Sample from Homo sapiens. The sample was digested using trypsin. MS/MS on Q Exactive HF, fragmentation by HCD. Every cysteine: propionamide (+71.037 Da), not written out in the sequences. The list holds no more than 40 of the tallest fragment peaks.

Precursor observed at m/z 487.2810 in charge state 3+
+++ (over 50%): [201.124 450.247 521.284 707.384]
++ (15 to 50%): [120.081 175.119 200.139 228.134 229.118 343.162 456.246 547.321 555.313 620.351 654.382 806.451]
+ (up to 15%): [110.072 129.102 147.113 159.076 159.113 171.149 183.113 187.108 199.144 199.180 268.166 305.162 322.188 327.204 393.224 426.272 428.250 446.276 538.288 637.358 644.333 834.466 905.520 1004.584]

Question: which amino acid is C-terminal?
That is arginine (R).

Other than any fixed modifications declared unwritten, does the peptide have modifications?
No reportable modification.

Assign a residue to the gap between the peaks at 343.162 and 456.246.
Gap of 113.084 observed, consistent with residue mass 113.084 for leucine or isoleucine (L/I).

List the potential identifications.
DLNIVVVSVAGAFR
Match confidence: 99%

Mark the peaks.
[(175.119, "y1"), (322.188, "y2"), (393.224, "y3"), (450.247, "y4"), (521.284, "y5"), (620.351, "y6"), (707.384, "y7"), (806.451, "y8"), (905.520, "y9"), (1004.584, "y10"), (229.118, "b2"), (343.162, "b3"), (456.246, "b4"), (555.313, "b5"), (654.382, "b6"), (305.162, "y2-NH3"), (538.288, "b5-NH3"), (637.358, "b6-NH3"), (201.124, "a2"), (428.250, "a4"), (159.113, "int VS-CO"), (171.149, "int VV-CO"), (187.108, "int VS"), (199.144, "int VV"), (200.139, "int LN-CO"), (228.134, "int LN"), (327.204, "int NIV"), (426.272, "int NIVV"), (120.081, "F immonium")]

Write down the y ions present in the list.
y1, y2, y3, y4, y5, y6, y7, y8, y9 and y10.